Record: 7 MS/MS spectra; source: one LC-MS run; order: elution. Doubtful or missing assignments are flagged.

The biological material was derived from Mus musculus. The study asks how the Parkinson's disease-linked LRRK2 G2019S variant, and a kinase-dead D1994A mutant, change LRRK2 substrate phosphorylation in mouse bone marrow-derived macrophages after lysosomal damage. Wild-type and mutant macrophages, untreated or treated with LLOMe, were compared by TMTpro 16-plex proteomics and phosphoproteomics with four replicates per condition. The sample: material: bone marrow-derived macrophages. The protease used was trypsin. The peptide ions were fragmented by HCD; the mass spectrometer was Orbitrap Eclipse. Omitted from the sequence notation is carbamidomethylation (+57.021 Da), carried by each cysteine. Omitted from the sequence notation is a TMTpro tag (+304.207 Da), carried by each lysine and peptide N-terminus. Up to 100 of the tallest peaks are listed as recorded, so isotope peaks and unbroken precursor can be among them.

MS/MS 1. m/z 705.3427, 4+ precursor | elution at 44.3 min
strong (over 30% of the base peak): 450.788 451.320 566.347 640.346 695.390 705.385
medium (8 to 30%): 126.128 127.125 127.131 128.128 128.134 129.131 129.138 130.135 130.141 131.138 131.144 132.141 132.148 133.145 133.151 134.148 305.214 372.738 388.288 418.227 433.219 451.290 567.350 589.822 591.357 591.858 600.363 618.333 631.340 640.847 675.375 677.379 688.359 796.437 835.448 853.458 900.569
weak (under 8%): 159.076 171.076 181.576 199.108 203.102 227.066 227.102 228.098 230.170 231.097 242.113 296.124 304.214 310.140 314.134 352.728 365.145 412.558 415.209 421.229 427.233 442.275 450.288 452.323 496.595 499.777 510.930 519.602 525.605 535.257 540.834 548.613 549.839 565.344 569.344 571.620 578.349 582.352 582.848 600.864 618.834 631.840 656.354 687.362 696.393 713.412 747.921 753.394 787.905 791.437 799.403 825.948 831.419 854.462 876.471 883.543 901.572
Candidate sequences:
1. RSRLT[+79.9663]PTT[+79.9663]PESSSTGTEDK, probability 0.60
2. RSRLT[+79.9663]PT[+79.9663]TPESSSTGTEDK, probability 0.10
3. RSRLT[+79.9663]PTTPES[+79.9663]SSTGTEDK, probability 0.10
4. RSRLT[+79.9663]PTTPESSS[+79.9663]TGTEDK, probability 0.05
Too few site-determining ions to place the modification firmly.
Labelled peaks, taking the likeliest candidate:
- y1 +K, 451.32
- y2 +D, 566.35
- y3 +E, 695.39
- y4 +T, 796.44
- y5 +G, 853.46
- y5 2+, 427.23
- b3 2+ +RSR, 352.73
- b5 2+ +LT[+79.9663], 499.78
- b10 3+, 535.26
- y3-H2O, 677.38
- y5-H2O, 835.45
- y5-H2O 2+, 418.23
- b5-H3PO4, 900.57
- b5-H3PO4 2+, 450.79
- b7-H3PO4 2+, 549.84
- b7-H2O 2+, 589.82
- b8-H3PO4 2+, 640.35
- b10-H3PO4 2+, 753.39
- internal-TG, 159.08
- internal-PT, 199.11
- internal-TE-CO, 203.10
- internal-PE, 227.10
- internal-TE, 231.10
- internal-PES-H2O, 296.12
- internal-PES, 314.13
- whole tag, 305.21
- reporter, 126.13
- reporter, 127.13
- reporter, 127.13
- reporter, 128.13
- reporter, 128.13
- reporter, 129.13
- reporter, 129.14
- reporter, 130.14
- reporter, 130.14
- reporter, 131.14
- reporter, 131.14
- reporter, 132.14
- reporter, 132.15
- reporter, 133.15
- reporter, 133.15
- reporter, 134.15
- b5-H3PO4 2+ isotope, 451.29
- y1 isotope, 452.32
- y2 isotope, 567.35
- b8-H3PO4 2+ isotope, 640.85
- y3 isotope, 696.39
- y5 isotope, 854.46
- b5-H3PO4 isotope, 901.57

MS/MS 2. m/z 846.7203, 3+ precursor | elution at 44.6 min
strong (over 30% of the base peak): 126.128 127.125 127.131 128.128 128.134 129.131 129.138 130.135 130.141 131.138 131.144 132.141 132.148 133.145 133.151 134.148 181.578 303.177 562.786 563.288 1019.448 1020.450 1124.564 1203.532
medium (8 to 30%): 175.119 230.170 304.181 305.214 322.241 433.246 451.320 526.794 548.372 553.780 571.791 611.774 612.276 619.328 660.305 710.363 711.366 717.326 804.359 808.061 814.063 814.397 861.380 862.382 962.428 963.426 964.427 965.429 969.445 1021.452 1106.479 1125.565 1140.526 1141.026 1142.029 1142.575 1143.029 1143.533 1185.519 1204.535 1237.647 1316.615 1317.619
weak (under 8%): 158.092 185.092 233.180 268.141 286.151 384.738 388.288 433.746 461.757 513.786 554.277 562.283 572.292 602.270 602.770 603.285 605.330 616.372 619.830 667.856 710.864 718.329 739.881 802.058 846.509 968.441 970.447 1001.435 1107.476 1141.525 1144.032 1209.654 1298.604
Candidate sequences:
1. TRAYS[+79.9663]GSDLPSGTGSGGGGADGAR, probability 0.99
Labelled peaks:
- y1 +R, 175.12
- y3 +GA, 303.18
- y7, 603.29
- y8 +G, 660.31
- y9 +G, 717.33
- y10 +S, 804.36
- y11 +G, 861.38
- y12 +T, 962.43
- y13 +G, 1019.45
- y14 +S, 1106.48
- y15 +P, 1203.53
- y15 2+, 602.27
- y16 +L, 1316.62
- b8 2+, 611.77
- b17 2+, 968.44
- y1-NH3, 158.09
- y3-NH3, 286.15
- y13-H2O, 1001.44
- y15-H2O, 1185.52
- y16-H2O, 1298.60
- b3-NH3, 616.37
- b5-H3PO4 2+, 433.25
- b6-H3PO4 2+, 461.76
- b8-H3PO4, 1124.56
- b8-H3PO4 2+, 562.79
- b9-H3PO4, 1237.65
- b9-H3PO4 2+, 619.33
- b10-H3PO4 2+, 667.86
- b11-H3PO4 2+, 711.37
- b12-H3PO4 2+, 739.88
- prec-H3PO4 3+, 814.06
- internal-PS, 185.09
- whole tag, 305.21
- reporter, 126.13
- reporter, 127.13
- reporter, 127.13
- reporter, 128.13
- reporter, 128.13
- reporter, 129.13
- reporter, 129.14
- reporter, 130.14
- reporter, 130.14
- reporter, 131.14
- reporter, 131.14
- reporter, 132.14
- reporter, 132.15
- reporter, 133.15
- reporter, 133.15
- reporter, 134.15
- y3 isotope, 304.18
- b5-H3PO4 2+ isotope, 433.75
- b8-H3PO4 2+ isotope, 563.29
- y15 2+ isotope, 602.77
- b8 2+ isotope, 612.28
- b9-H3PO4 2+ isotope, 619.83
- y9 isotope, 718.33
- prec-H3PO4 3+ isotope, 814.40
- y11 isotope, 862.38
- y12 isotope, 963.43
- y12 2nd isotope, 964.43
- y12 3rd isotope, 965.43
- y13 isotope, 1020.45
- y13 2nd isotope, 1021.45
- y14 isotope, 1107.48
- b8-H3PO4 isotope, 1125.57
- y15 isotope, 1204.54
- y16 isotope, 1317.62

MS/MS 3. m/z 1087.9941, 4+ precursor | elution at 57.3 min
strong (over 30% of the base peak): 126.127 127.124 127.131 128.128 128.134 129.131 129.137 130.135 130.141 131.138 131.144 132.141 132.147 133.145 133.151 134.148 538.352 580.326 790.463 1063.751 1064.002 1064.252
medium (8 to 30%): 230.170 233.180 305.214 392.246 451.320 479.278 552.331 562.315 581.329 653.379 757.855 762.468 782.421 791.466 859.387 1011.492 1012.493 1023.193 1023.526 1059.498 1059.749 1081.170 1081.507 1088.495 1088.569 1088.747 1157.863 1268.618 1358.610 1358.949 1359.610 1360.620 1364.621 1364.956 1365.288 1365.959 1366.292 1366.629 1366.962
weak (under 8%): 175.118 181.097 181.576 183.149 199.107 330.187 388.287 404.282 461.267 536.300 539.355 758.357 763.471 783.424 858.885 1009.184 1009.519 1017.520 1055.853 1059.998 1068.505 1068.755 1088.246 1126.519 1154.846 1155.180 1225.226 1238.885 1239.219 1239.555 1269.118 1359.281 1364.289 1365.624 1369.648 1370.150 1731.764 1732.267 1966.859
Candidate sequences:
1. SSTPLPTVSSSAENTRQNGSNDSDRYS[+79.9663]DNDEDSK, probability 0.85
Labelled peaks:
- y1 +K, 451.32
- y2 +S, 538.35
- y3 +D, 653.38
- y4 +E, 782.42
- y6 +ND, 1011.49
- y7 +D, 1126.52
- b1 +S, 392.25
- b2 +S, 479.28
- b3 +T, 580.33
- b5 +PL, 790.46
- y9-H3PO4, 1358.61
- y10-H3PO4 2+, 757.86
- y12-H3PO4 2+, 858.89
- b2-H2O, 461.27
- b3-H2O, 562.32
- a3, 552.33
- a5, 762.47
- whole tag, 305.21
- reporter, 126.13
- reporter, 127.12
- reporter, 127.13
- reporter, 128.13
- reporter, 128.13
- reporter, 129.13
- reporter, 129.14
- reporter, 130.14
- reporter, 130.14
- reporter, 131.14
- reporter, 131.14
- reporter, 132.14
- reporter, 132.15
- reporter, 133.15
- reporter, 133.15
- reporter, 134.15
- y2 isotope, 539.36
- b3 isotope, 581.33
- y10-H3PO4 2+ isotope, 758.36
- a5 isotope, 763.47
- y4 isotope, 783.42
- b5 isotope, 791.47
- y12-H3PO4 2+ isotope, 859.39
- y6 isotope, 1012.49
- y9-H3PO4 isotope, 1359.61
- y9-H3PO4 2nd isotope, 1360.62

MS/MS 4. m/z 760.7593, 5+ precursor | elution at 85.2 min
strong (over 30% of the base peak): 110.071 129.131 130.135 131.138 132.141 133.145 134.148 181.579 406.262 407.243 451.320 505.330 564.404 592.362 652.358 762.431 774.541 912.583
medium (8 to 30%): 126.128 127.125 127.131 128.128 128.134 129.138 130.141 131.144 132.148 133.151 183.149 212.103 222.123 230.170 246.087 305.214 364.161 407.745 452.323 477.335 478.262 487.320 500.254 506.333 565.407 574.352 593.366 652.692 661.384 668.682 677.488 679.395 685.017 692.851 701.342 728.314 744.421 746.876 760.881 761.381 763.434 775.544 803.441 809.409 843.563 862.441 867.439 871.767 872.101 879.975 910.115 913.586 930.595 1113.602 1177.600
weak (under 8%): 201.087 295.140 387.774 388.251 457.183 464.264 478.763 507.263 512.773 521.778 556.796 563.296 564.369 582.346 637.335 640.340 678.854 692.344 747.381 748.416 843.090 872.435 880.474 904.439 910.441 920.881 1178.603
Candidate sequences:
1. TVSST[+79.9663]PNSTAEEEAHDLTEHHNSS[+79.9663]PLLK, probability 0.65
2. TVSST[+79.9663]PNSTAEEEAHDLTEHHNS[+79.9663]SPLLK, probability 0.10
Too few site-determining ions to place the modification firmly.
Labelled peaks, taking the likeliest candidate:
- y1 +K, 451.32
- y2 +L, 564.40
- y3 +L, 677.49
- y4 +P, 774.54
- y4 2+, 387.77
- y8 2+, 640.34
- b1 +T, 406.26
- b2 +V, 505.33
- b3 +S, 592.36
- b4 +S, 679.40
- y5-H3PO4, 843.56
- y6-H3PO4, 930.60
- y7-NH3 2+, 563.30
- b2-H2O, 487.32
- b3-H2O, 574.35
- b4-H2O, 661.38
- b5-H3PO4, 762.43
- a2, 477.34
- a3, 564.37
- internal-AE, 201.09
- internal-PN, 212.10
- immonium H, 110.07
- whole tag, 305.21
- reporter, 126.13
- reporter, 127.13
- reporter, 127.13
- reporter, 128.13
- reporter, 128.13
- reporter, 129.13
- reporter, 129.14
- reporter, 130.14
- reporter, 130.14
- reporter, 131.14
- reporter, 131.14
- reporter, 132.14
- reporter, 132.15
- reporter, 133.15
- reporter, 133.15
- reporter, 134.15
- y1 isotope, 452.32
- b2 isotope, 506.33
- y2 isotope, 565.41
- b3 isotope, 593.37
- b5-H3PO4 isotope, 763.43
- y4 isotope, 775.54

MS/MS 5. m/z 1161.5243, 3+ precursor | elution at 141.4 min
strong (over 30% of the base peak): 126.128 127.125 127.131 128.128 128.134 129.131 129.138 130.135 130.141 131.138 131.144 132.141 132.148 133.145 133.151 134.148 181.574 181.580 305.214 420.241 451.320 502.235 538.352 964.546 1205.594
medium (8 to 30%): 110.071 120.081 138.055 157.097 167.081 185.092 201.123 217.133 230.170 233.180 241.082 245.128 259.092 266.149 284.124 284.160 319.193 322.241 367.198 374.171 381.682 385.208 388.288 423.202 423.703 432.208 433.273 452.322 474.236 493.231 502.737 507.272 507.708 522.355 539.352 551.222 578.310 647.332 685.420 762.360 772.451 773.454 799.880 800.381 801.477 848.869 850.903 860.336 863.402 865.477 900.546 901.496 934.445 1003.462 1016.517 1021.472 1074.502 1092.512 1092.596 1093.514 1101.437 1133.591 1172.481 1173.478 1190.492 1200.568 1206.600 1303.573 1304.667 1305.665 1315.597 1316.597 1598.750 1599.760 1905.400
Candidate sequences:
1. DSAS[+79.9663]DTASAIVPSVTPSVDS[+79.9663]DDESFSK, probability 0.98
Labelled peaks:
- y1 +K, 451.32
- y2 +S, 538.35
- y3 +F, 685.42
- y4 +S, 772.45
- y5 +E, 901.50
- y6 +D, 1016.52
- y12 2+, 848.87
- b1 +D, 420.24
- b2 +S, 507.27
- b3 +A, 578.31
- b5 +S[+79.9663]D, 860.34
- b9, 1190.49
- b10 +I, 1303.57
- y8-H3PO4, 1200.57
- y9-H3PO4, 1315.60
- y12-H3PO4, 1598.75
- y12-H3PO4 2+, 799.88
- b4-H3PO4, 647.33
- b5-H3PO4, 762.36
- b6-H3PO4, 863.40
- b7-H3PO4, 934.45
- b8-H3PO4, 1021.47
- b8-H2O, 1101.44
- b9-H3PO4, 1092.51
- b9-H2O, 1172.48
- b10-H3PO4, 1205.59
- b11-H3PO4, 1304.67
- internal-VPS-H2O, 266.15
- internal-VPS, 284.16
- internal-PSVT, 385.21
- immonium F, 120.08
- whole tag, 305.21
- reporter, 126.13
- reporter, 127.13
- reporter, 127.13
- reporter, 128.13
- reporter, 128.13
- reporter, 129.13
- reporter, 129.14
- reporter, 130.14
- reporter, 130.14
- reporter, 131.14
- reporter, 131.14
- reporter, 132.14
- reporter, 132.15
- reporter, 133.15
- reporter, 133.15
- reporter, 134.15
- y1 isotope, 452.32
- y2 isotope, 539.35
- y4 isotope, 773.45
- y12-H3PO4 2+ isotope, 800.38
- b9-H3PO4 isotope, 1093.51
- b9-H2O isotope, 1173.48
- b10-H3PO4 isotope, 1206.60
- b11-H3PO4 isotope, 1305.67
- y9-H3PO4 isotope, 1316.60
- y12-H3PO4 isotope, 1599.76

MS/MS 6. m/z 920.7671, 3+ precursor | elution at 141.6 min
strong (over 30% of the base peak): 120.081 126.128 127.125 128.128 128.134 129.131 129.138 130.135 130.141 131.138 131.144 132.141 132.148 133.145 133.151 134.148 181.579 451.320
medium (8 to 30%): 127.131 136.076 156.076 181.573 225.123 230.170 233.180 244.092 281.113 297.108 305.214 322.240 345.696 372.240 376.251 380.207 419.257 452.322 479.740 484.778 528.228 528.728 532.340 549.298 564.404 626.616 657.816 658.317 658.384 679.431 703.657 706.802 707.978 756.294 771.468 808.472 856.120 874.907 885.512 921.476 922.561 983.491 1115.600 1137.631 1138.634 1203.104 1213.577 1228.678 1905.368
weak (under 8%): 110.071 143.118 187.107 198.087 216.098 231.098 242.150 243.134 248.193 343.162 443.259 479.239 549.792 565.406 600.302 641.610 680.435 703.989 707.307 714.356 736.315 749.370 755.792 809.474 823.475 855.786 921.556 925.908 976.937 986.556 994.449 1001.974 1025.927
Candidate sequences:
1. RNDS[+79.9663]S[+79.9663]ELEDLSELEDLK, probability 0.99
Labelled peaks:
- y1 +K, 451.32
- y2 +L, 564.40
- y3 +D, 679.43
- y4 +E, 808.47
- y7 +SEL, 1137.63
- b3 2+ +RND, 345.70
- b9 2+, 755.79
- b4-H3PO4 2+, 380.21
- b6-H3PO4 2+, 528.23
- b9-H3PO4 2+, 706.80
- whole tag, 305.21
- reporter, 126.13
- reporter, 127.13
- reporter, 127.13
- reporter, 128.13
- reporter, 128.13
- reporter, 129.13
- reporter, 129.14
- reporter, 130.14
- reporter, 130.14
- reporter, 131.14
- reporter, 131.14
- reporter, 132.14
- reporter, 132.15
- reporter, 133.15
- reporter, 133.15
- reporter, 134.15
- y1 isotope, 452.32
- b6-H3PO4 2+ isotope, 528.73
- y2 isotope, 565.41
- y3 isotope, 680.44
- b9-H3PO4 2+ isotope, 707.31
- b9 2+ isotope, 756.29
- y4 isotope, 809.47
- y7 isotope, 1138.63

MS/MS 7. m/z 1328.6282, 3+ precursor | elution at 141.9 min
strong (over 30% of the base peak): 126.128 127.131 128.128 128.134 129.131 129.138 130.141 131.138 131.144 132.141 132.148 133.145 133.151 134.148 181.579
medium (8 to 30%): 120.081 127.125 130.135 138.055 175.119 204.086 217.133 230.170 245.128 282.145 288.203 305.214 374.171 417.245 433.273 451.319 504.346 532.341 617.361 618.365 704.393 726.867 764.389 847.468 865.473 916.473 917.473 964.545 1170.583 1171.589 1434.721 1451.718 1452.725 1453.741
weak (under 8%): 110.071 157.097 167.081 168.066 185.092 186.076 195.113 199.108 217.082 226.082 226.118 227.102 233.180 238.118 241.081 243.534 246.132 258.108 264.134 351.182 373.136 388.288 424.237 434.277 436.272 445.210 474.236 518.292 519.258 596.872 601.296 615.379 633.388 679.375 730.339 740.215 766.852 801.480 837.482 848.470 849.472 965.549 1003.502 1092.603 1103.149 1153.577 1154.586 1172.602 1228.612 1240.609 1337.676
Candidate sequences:
1. QVM[+15.9949]SVVQDEESGLPFEAGVEPPS[+79.9663]PASPDSVTELR, probability 0.70
2. QVM[+15.9949]SVVQDEESGLPFEAGVEPPSPAS[+79.9663]PDSVTELR, probability 0.30
Too few site-determining ions to place the modification firmly.
Labelled peaks, taking the likeliest candidate:
- y1 +R, 175.12
- y2 +L, 288.20
- y3 +E, 417.25
- y4 +T, 518.29
- y5 +V, 617.36
- y6 +S, 704.39
- y8 +PD, 916.47
- y9 +S, 1003.50
- y14 2+, 766.85
- b1 +Q, 433.27
- b2 +V, 532.34
- b3 +M[+15.9949], 679.38
- b5 +SV, 865.47
- b6 +V, 964.55
- b7 +Q, 1092.60
- y11-H2O, 1153.58
- y12-H3PO4, 1240.61
- y13-H3PO4, 1337.68
- y14-H3PO4, 1434.72
- b3-CH4SO, 615.38
- b5-CH4SO, 801.48
- b5-H2O, 847.47
- a2, 504.35
- a5, 837.48
- internal-EAG, 258.11
- internal-QDE, 373.14
- internal-PFE, 374.17
- internal-PFEA, 445.21
- internal-PFEAGV, 601.30
- immonium F, 120.08
- whole tag, 305.21
- reporter, 126.13
- reporter, 127.13
- reporter, 127.13
- reporter, 128.13
- reporter, 128.13
- reporter, 129.13
- reporter, 129.14
- reporter, 130.14
- reporter, 130.14
- reporter, 131.14
- reporter, 131.14
- reporter, 132.14
- reporter, 132.15
- reporter, 133.15
- reporter, 133.15
- reporter, 134.15
- b1 isotope, 434.28
- y5 isotope, 618.37
- b5-H2O isotope, 848.47
- y8 isotope, 917.47
- b6 isotope, 965.55
- y11-H2O isotope, 1154.59